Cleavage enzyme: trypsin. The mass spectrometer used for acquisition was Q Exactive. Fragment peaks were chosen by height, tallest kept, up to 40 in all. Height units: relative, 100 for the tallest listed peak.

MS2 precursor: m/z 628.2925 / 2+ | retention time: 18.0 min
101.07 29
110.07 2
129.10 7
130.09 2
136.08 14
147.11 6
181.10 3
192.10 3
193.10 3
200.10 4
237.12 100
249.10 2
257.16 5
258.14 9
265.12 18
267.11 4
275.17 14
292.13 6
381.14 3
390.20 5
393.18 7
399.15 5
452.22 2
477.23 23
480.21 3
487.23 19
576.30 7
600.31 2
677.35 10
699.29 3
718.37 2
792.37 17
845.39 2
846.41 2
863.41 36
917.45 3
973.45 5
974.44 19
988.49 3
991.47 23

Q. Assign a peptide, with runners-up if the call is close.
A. TYQADTVSDQK, probability 99%

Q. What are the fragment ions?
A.
147.11 y1 +K
275.17 y2 +Q
390.20 y3 +D
477.23 y4 +S
576.30 y5 +V
677.35 y6 +T
792.37 y7 +D
863.41 y8 +A
991.47 y9 +Q
265.12 b2 +TY
393.18 b3 +Q
129.10 y1-H2O
130.09 y1-NH3
257.16 y2-H2O
258.14 y2-NH3
845.39 y8-H2O
973.45 y9-H2O
974.44 y9-NH3
487.23 y9-H2O 2+
237.12 a2
200.10 int. QA
292.13 int. YQ
101.07 imm Q
136.08 imm Y

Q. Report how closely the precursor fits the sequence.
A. The m/z should be 628.2937 in theory, so the error is -1.9 ppm.